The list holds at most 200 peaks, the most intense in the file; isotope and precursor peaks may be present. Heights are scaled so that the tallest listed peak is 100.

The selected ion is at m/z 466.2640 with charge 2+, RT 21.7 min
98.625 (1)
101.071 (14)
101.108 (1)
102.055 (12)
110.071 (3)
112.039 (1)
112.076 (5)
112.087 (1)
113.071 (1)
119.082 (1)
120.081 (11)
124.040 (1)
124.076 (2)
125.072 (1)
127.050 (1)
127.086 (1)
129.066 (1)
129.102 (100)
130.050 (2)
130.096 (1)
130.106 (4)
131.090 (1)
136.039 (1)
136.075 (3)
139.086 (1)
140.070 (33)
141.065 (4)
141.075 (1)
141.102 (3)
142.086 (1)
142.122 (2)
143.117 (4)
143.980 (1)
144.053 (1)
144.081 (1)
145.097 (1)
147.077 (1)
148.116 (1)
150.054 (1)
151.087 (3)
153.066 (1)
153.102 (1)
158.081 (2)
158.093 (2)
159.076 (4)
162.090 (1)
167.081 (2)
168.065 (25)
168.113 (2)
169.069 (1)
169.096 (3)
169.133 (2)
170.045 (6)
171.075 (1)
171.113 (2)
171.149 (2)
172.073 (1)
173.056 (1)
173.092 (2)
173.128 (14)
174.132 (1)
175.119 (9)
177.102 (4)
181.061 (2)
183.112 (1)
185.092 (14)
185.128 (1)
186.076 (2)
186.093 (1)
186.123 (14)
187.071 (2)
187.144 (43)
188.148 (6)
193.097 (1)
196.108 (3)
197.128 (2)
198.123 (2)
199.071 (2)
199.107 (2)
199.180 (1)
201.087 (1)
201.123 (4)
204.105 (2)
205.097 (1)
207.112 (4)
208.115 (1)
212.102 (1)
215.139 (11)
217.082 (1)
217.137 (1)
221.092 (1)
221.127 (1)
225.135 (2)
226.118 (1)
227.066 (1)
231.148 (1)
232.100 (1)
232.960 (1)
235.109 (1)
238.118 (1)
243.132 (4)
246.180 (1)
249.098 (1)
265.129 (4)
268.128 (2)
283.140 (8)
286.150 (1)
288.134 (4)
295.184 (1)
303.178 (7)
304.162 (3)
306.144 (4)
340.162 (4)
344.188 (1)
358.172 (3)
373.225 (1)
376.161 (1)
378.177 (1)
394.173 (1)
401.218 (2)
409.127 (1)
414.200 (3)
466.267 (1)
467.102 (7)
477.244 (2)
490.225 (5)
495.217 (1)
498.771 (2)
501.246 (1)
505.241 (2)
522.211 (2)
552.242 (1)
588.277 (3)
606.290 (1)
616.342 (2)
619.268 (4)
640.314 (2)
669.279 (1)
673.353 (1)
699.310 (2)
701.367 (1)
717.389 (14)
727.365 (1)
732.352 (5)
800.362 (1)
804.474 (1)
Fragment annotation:
ion	m/z
Imm-Q	101.071
Imm-E	102.055
Imm-R-NH3	112.087
y1-NH3	158.093
y1	175.119
a2	187.144
a2 13C	188.148
b2-H2O	197.128
b2	215.139
y2-NH3	286.150
y2	303.178
p++	466.267
y5	616.342
y6	717.389
Top candidate: TITAIEQR (95%)
Modified residues: none; Chemical formula: C39H70N12O14; Theoretical neutral mass: 930.5134 Da; From protein: 33 kDa chaperonin (hslO, A0A0B6AGH7); Species: Priestia megaterium; Observed mass: 930.513 Da

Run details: organism=Priestia megaterium NBRC 15308 = ATCC 14581. The peptides result from digestion with trypsin. Source instrument: Q Exactive.